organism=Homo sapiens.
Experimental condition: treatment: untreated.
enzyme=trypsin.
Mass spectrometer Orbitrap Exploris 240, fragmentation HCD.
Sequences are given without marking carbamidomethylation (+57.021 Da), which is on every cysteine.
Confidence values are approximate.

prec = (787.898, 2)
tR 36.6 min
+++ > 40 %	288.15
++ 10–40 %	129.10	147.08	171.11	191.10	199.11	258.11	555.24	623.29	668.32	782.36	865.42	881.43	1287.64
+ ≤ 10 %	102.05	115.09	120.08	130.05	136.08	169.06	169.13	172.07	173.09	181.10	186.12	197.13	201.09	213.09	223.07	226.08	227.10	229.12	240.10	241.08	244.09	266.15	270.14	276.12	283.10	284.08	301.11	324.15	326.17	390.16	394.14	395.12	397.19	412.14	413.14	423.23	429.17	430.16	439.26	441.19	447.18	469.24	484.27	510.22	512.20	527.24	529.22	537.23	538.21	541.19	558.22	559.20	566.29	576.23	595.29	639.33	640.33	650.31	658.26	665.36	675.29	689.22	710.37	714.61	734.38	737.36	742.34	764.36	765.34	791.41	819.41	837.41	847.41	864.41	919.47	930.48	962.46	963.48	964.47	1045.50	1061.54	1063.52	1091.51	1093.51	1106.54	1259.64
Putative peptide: GGKPEPPAMPQ(deam)PVPTA
Confidence in the match: confident, 98%
Modified residues: deamidation on Q11
Elemental formula: C70H111N17O22S
Explained intensity: 37%
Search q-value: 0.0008
From protein: Small ribosomal subunit protein uS3 (RPS3, P23396)
Protein's organism: Homo sapiens
Order not shown by the fragments: G1-E5, P7-A8, P12-V13, T15-A16
Assigned peaks: y2 at 191.10 | y3 at 288.15 | y5 at 484.27 | y7 at 710.37 | y11 at 1106.54 | b5 at 469.24 | b6 at 566.29 | b8 at 734.38 | b9 at 865.42 | b10 at 962.46 | b11 at 1091.51 | b13 at 1287.64 | y2-18 at 173.09 | y3-18 at 270.14 | b9-18 at 847.41 | a11 at 1063.52 | a13 at 1259.64 | int. PPA at 266.15 | int. PEP at 324.15 | int. Q(deam)PV at 326.17 | int. PPAM at 397.19 | int. PEPPAM at 623.29 | imm E at 102.05